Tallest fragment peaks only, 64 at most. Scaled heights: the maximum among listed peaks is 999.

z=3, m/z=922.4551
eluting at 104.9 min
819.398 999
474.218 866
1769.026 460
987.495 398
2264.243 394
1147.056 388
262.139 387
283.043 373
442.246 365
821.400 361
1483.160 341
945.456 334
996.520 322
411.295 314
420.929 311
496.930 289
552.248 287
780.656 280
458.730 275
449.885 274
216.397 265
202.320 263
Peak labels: y2 262.139, y4 474.218, y8 945.456, b6 819.398, b7^2 458.730, b8 987.495
Call: QREEYLPATQGLGMFVEVKDPDDK (confidence 90%)
Mods: none
Chemical formula: C121H189N31O41S
Theoretical neutral mass: 2764.3378 Da
Error: +2.1 ppm
Share of listed intensity explained: 38%
Cleavages seen: 6 of 23
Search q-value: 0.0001
Taxon: Sparus aurata
Observed mass: 2764.343 Da

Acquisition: This sample is of Sparus aurata origin. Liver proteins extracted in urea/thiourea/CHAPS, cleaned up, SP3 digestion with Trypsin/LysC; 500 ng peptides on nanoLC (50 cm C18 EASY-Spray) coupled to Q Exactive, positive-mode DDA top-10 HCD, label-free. The sample: material: liver; trial: overcrowding; time: 54 days. Cleavage enzyme: trypsin. The instrument used was Q Exactive.